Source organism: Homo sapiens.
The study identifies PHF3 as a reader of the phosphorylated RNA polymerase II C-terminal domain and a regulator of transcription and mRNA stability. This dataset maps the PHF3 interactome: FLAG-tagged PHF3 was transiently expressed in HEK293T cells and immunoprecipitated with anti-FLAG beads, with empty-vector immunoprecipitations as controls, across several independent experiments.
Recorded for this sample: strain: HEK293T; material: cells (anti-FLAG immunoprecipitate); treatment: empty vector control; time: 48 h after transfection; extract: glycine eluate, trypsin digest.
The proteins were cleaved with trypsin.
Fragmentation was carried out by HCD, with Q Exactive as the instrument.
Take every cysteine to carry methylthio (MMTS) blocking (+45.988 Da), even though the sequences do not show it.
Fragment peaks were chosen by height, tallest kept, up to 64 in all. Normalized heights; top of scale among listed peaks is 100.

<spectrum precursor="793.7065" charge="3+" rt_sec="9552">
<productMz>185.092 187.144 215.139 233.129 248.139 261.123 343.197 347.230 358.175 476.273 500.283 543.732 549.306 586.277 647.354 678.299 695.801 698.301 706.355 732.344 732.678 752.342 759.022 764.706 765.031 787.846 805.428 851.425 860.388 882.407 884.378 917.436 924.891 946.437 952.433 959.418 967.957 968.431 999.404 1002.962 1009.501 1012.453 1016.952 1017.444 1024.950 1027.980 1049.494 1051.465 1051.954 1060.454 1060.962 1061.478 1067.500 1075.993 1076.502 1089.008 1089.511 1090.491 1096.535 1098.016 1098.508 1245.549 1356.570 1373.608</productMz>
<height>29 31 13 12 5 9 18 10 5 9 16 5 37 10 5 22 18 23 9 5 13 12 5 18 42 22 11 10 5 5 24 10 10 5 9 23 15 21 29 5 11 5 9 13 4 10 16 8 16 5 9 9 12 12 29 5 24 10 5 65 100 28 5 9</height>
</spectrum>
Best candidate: SPPYTAFLGNLPYDVTEESIK, carrying a calcium ion in place of two protons (+37.947 Da) at an undetermined site
Confidence in the match: weak
Other candidates: none in contention
Observed mass: 2378.098 Da
Labelled peaks: b2+ (185.092), y3+ (347.230), internal PPY (358.175), y4+ (476.273), y6+ (706.355), y19+++ (732.344), y19+++ iso1 (732.678), y7+ (805.428), y16++ (917.436), y17++ (967.957), y18++ (1049.494), y19-H2O++ (1089.008), y19-NH3++ (1089.511), y19++ (1098.016), y19++ iso1 (1098.508)